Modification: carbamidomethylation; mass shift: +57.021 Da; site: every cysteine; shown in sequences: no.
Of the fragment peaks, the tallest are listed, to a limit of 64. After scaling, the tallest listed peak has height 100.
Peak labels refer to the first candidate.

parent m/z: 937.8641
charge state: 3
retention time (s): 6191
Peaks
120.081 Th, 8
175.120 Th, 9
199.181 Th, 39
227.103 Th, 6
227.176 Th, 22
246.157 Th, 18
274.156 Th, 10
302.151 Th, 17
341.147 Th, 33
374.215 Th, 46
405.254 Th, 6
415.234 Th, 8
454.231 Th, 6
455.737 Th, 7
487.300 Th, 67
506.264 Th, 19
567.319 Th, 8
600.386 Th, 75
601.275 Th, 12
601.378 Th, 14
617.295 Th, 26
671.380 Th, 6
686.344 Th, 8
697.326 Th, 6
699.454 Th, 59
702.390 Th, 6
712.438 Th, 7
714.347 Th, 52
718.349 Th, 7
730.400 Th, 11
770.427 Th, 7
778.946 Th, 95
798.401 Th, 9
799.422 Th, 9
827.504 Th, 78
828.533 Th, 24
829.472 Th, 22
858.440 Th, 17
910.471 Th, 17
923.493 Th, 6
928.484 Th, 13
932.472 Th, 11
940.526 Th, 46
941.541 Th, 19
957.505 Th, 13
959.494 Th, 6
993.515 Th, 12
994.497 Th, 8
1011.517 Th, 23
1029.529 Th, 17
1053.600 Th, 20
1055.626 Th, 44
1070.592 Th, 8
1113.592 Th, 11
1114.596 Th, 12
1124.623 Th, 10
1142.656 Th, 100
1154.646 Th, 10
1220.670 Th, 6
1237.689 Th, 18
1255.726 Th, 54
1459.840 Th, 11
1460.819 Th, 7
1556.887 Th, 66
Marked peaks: y1+ +R at 175.120; y2+ +A at 246.157; y3+ +Q at 374.215; y4+ +I at 487.300; y5+ +I at 600.386; y6+ +V at 699.454; y7+ +Q at 827.504; y9+ +DI at 1055.626; y10+ +S at 1142.656; y13+ +GFL at 1459.840; y14+ +P at 1556.887; y14++ at 778.946; y15++ +T at 829.472; b2+ +II at 227.176; b5+ +PEN at 567.319; b8+ +PYI at 940.526; b9+ +L at 1053.600; b10+ +T at 1154.646; y14-NH3++ at 770.427; b8-NH3+ at 923.493; b11-H2O+ at 1237.689; a2+ at 199.181; internal-PE at 227.103; internal-PGF at 302.151; internal-PEN at 341.147; internal-PGFL at 415.234; internal-IPEN at 454.231; internal-PGFLSD at 617.295; internal-PENPYI at 714.347; F immonium at 120.081
Match: IIPENPYILTTPGFLSDIQVIIQAR [0.99]
Molecular formula: C131H211N31O37; Monoisotopic mass: 2810.5582 Da; Error: +4.4 ppm; Backbone bonds with an ion: 16 of 24; Neutral mass: 2810.570 Da; Order taken from the database: P3-N5, P6-I8, G13-L15, D17-I18

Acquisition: The peptides result from digestion with trypsin. Fragmentation: HCD; instrument: Orbitrap Fusion Lumos.